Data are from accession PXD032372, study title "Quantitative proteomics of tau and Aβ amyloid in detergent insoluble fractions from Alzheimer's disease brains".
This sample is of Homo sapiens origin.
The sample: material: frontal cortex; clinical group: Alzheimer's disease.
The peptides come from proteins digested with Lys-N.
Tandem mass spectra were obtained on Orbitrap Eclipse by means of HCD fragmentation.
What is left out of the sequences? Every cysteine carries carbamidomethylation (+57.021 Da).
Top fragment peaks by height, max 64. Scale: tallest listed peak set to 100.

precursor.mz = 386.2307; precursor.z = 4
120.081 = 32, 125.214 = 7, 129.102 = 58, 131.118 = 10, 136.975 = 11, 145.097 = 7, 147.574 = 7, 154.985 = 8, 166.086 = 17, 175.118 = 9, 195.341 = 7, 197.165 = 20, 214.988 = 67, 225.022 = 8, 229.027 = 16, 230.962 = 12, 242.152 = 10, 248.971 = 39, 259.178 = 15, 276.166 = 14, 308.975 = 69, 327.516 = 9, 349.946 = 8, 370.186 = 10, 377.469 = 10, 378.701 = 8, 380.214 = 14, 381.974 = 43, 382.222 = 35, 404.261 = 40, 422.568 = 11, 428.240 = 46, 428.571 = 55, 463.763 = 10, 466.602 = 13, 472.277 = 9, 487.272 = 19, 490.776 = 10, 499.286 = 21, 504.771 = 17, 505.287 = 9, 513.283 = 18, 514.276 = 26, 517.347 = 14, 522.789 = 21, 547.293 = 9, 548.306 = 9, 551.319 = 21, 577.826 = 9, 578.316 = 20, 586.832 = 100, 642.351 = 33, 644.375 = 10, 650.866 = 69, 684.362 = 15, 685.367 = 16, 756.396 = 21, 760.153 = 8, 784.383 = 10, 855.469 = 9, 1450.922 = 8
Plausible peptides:
1. KIQASFRGHITRK | 90%
Chemical formula: C68H116N24O17 | Error: -0.9 ppm | Backbone bonds with an ion: 5 of 12 | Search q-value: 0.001 | Source protein: Neuromodulin (GAP43, P17677) | Position in protein: 37-49 | Species: Homo sapiens | Neutral mass: 1540.894 Da
Ion assignments:
m/z 404.26: y3
m/z 517.35: y4
m/z 259.18: y4^2
m/z 551.32: y9^2
m/z 586.83: y10^2
m/z 650.87: y11^2
m/z 513.28: b9^2
m/z 380.21: b10^3
m/z 129.10: y1-H2O
m/z 499.29: y8-NH3^2
m/z 577.83: y10-H2O^2
m/z 578.32: y10-NH3^2
m/z 642.35: y11-NH3^2
m/z 504.77: b9-NH3^2
m/z 381.97: precursor-NH3^4
m/z 120.08: immonium F
m/z 382.22: precursor-NH3^4 iso1